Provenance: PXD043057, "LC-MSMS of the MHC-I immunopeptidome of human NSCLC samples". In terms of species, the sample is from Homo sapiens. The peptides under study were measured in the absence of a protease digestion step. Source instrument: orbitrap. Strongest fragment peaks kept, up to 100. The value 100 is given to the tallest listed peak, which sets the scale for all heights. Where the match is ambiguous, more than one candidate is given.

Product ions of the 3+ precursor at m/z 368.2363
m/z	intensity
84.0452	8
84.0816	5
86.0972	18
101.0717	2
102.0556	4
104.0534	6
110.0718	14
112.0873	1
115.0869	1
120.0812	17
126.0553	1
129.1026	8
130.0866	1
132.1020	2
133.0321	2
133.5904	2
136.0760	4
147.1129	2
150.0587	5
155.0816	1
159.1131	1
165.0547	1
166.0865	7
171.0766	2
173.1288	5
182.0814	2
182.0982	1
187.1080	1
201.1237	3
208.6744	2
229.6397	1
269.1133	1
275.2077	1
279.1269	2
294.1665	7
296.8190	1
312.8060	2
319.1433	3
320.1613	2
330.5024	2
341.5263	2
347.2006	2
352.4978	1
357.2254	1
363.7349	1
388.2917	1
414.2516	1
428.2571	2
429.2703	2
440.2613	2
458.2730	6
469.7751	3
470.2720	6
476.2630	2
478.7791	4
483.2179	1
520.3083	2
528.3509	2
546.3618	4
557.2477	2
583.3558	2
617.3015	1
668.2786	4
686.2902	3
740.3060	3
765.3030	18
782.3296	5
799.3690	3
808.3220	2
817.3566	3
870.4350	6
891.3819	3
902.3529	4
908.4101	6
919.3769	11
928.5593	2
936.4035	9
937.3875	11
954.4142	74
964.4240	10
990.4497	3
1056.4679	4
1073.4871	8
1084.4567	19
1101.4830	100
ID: TRVTVGTIKK
Certainty: 90%
Modifications: none; Elemental formula: C48H91N15O14; Precursor mass error: +0.1 ppm; Bond coverage: 6 of 9; Taxon: Homo sapiens
Peak labels:
imm(K-NH3): 84.0816
imm(L/I): 86.0972
imm(R-NH3): 112.0873
y1-H2O+: 129.1026
y1-NH3+: 130.0866
y1+: 147.1129
b4++: 229.6397
y2+: 275.2077
b3+: 357.2254
y3+: 388.2917
b4-H2O+: 440.2613
b4+: 458.2730
y5-H2O+: 528.3509
y5+: 546.3618